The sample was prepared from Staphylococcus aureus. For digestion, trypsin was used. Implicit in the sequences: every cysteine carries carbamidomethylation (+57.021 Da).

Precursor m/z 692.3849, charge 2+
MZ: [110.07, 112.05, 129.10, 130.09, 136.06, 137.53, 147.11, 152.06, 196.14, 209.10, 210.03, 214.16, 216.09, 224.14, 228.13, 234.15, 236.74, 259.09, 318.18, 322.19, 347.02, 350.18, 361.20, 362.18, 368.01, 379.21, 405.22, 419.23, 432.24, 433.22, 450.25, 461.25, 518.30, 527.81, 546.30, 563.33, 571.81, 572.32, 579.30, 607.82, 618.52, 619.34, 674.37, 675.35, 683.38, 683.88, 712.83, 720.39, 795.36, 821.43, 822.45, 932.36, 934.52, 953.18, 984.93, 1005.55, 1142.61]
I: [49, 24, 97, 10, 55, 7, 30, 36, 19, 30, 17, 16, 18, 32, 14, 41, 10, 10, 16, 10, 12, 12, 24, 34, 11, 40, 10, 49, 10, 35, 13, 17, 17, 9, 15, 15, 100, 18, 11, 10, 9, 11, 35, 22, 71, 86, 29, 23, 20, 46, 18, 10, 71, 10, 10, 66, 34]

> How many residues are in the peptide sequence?
Length: 13 residues.

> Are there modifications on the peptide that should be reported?
Modifications to report: none.

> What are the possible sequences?
QLHALTTTVGQSK (confidence 99%)

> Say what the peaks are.
H immonium (110.07); y1-H2O (129.10); y1-NH3 (130.09); y1 (147.11); int. HA (209.10); a2 (214.16); b2-H2O (224.14); y2 (234.15); b3-H2O (361.20); b3-NH3 (362.18); b3 (379.21); y4 (419.23); b4-H2O (432.24); b4-NH3 (433.22); b4 (450.25); y5 (518.30); b5-NH3 (546.30); b5 (563.33); y11++ (571.81); y6 (619.34); p-H2O++ (683.38); p-NH3++ (683.88); y7 (720.39); y8 (821.43); y9 (934.52); y10 (1005.55); y11 (1142.61)

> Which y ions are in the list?
y1, y2, y4, y5, y6, y7, y8, y9, y10 and y11.

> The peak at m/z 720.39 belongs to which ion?
The signal at m/z 720.39 is annotated y7: the last 7 residues (TTVGQSK), charge 1+.

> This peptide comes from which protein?
tRNA threonylcarbamoyladenosine dehydratase (T(6)A37 dehydratase) (tcdA, A0A0U1MMC9), residues 65 to 77 (other genes whose proteins hold it: 4).

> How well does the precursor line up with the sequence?
Against the calculated m/z of 692.3832, the error is +2.5 ppm.